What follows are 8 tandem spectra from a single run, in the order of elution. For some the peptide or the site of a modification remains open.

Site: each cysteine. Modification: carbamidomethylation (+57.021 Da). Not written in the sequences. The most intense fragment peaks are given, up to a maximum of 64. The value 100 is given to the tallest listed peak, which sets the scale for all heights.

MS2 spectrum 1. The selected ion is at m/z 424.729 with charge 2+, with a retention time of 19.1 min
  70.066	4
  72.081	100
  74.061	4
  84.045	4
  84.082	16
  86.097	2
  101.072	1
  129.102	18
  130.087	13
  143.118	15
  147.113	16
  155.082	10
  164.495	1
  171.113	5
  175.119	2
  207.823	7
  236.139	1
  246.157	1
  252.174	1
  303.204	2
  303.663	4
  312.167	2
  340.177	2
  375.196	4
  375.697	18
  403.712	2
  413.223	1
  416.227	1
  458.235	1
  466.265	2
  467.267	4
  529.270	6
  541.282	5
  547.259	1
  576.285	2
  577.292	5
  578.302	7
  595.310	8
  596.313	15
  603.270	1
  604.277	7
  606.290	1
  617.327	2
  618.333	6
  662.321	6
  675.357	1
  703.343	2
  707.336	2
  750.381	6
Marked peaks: none
Top hit: no peptide assigned

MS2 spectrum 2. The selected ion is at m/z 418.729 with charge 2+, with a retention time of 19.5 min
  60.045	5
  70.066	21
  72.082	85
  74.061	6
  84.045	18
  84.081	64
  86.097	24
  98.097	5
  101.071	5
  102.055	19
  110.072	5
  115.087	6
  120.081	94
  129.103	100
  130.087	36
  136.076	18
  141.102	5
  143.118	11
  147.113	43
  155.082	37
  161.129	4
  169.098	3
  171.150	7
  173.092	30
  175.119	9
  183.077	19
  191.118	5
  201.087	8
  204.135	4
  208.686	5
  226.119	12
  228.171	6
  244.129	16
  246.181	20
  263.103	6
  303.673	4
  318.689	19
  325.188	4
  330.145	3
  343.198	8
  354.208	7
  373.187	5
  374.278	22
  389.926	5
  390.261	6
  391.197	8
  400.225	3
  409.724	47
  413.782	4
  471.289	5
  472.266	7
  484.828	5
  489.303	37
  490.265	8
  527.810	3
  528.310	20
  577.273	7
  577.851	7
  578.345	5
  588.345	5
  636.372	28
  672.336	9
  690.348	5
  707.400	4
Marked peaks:
| m/z | ion |
|---|---|
| 147.11 | y1+ +K |
| 246.18 | y2+ +V |
| 374.28 | y3+ +K |
| 489.30 | y4+ +D |
| 636.37 | y5+ +F |
| 318.69 | y5++ |
| 354.21 | y6++ +A |
| 201.09 | b2+ +EA |
| 690.35 | b6+ |
| 129.10 | y1-H2O+ |
| 130.09 | y1-NH3+ |
| 228.17 | y2-H2O+ |
| 471.29 | y4-H2O+ |
| 183.08 | b2-H2O+ |
| 330.15 | b3-H2O+ |
| 672.34 | b6-H2O+ |
| 102.06 | a1+ |
| 173.09 | a2+ |
| 409.72 | p-H2O++ |
| 244.13 | internal DK |
| 263.10 | internal FD |
| 343.20 | internal DKV |
| 391.20 | internal FDK |
| 490.27 | internal FDKV |
| 72.08 | Imm-V |
| 84.05 | Imm-E-H2O |
| 84.08 | Imm-K-NH3 |
| 120.08 | Imm-F |
Top hit: EAFDKVK
How sure: 95%
Not ruled out: -
Mods: none

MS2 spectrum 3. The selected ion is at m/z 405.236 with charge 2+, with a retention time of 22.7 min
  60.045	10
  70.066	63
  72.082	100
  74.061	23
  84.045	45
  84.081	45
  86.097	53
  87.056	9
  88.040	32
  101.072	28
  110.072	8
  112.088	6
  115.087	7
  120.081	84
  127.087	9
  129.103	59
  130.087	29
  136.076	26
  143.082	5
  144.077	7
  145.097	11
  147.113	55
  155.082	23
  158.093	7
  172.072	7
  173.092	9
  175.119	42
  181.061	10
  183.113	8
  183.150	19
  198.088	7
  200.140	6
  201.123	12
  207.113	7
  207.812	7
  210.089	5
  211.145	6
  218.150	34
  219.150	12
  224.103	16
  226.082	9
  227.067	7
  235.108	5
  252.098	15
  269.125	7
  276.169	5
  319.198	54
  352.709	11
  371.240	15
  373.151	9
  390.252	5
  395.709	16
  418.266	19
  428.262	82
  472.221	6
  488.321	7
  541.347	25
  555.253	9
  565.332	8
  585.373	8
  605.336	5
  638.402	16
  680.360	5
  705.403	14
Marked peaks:
| m/z | ion |
|---|---|
| 175.12 | y1+ +R |
| 371.24 | y3+ +PV |
| 428.26 | y4+ +G |
| 541.35 | y5+ +I |
| 638.40 | y6+ +P |
| 172.07 | b2+ +NG |
| 269.13 | b3+ +P |
| 158.09 | y1-NH3+ |
| 252.10 | b3-NH3+ |
| 87.06 | a1+ |
| 144.08 | a2+ |
| 70.07 | Imm-P |
| 72.08 | Imm-V |
| 86.10 | Imm-L/I |
| 112.09 | Imm-R-NH3 |
Top hit: NGPIGPVR
How sure: 80%
Not ruled out: -

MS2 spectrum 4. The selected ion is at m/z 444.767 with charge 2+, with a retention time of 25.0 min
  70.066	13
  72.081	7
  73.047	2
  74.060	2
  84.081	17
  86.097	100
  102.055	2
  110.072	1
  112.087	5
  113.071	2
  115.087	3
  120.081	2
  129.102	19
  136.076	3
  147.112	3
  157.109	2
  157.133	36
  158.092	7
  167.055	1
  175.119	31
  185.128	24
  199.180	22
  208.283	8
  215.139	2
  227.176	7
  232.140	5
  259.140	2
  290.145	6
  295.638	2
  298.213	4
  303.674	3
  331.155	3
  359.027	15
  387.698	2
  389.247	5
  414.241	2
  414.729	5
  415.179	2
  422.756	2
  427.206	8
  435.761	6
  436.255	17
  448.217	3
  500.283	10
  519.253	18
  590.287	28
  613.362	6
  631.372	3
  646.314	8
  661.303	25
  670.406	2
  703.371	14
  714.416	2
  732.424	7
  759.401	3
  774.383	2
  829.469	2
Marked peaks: none
Top hit: unidentified

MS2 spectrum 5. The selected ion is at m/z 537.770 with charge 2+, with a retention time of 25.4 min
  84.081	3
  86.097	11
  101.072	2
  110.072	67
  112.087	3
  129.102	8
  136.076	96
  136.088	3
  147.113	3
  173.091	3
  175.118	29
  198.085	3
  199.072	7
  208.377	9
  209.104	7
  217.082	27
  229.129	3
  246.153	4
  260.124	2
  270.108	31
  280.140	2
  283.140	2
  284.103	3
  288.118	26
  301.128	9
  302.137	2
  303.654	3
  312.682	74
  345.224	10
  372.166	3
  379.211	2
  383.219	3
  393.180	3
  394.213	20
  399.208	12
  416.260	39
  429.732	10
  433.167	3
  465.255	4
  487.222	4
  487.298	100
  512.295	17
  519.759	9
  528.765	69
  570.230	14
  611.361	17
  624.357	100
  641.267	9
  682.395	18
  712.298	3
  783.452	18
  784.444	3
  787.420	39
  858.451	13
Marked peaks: none
Top hit: unassigned

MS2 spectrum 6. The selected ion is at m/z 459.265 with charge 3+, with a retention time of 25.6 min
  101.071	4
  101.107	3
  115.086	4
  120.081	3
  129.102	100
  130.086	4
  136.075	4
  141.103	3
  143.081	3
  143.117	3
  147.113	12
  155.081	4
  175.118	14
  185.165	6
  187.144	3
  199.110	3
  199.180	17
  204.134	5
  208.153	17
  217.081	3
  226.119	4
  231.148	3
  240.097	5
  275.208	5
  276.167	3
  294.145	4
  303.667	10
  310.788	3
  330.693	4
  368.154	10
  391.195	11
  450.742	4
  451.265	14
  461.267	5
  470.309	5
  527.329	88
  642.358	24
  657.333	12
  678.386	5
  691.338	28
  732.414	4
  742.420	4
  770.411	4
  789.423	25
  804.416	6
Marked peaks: none
Top hit: no reliable match

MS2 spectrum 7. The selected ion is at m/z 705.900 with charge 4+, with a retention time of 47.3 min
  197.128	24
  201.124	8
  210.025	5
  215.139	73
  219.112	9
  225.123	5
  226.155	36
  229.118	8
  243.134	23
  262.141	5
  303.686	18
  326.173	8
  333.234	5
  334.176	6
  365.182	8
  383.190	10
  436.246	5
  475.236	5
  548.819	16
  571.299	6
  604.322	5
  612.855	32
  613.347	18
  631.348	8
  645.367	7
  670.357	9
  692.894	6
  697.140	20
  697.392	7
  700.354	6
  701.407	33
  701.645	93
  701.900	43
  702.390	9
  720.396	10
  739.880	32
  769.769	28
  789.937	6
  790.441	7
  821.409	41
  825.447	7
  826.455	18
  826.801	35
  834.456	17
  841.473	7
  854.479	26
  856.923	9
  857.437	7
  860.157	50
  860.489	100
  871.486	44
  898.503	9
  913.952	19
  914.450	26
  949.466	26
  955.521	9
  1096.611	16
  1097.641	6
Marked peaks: none
Top hit: not identified

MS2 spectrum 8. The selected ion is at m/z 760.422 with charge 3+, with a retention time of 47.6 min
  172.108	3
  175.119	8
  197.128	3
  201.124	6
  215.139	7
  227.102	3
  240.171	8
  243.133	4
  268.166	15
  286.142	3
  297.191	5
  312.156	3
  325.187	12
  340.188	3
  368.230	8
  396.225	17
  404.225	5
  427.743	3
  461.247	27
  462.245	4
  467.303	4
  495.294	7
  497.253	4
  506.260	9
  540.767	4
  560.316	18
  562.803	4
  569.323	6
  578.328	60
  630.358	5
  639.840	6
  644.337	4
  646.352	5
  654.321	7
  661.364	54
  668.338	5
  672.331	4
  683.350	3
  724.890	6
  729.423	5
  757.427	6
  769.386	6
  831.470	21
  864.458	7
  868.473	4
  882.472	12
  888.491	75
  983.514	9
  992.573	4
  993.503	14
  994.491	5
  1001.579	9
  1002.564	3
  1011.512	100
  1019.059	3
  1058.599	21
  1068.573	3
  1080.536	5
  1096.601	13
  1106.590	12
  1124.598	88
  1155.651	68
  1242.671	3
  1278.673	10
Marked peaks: none
Top hit: no reliable match

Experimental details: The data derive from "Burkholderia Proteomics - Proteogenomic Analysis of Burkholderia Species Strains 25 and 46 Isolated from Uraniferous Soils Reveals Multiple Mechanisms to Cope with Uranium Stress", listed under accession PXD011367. Species of origin: Burkholderia sp. H5.7(2011). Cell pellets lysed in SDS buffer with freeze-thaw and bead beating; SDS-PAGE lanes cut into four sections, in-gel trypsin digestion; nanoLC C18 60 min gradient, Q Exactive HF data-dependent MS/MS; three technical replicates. Sample conditions: strain: SRS-46; genome: SAMN08567954; material: cells; treatment: untreated (no uranium); dose: 0 µM uranium; time: 1 day; medium: 4 M medium with 0.04% yeast extract. The digestion used trypsin.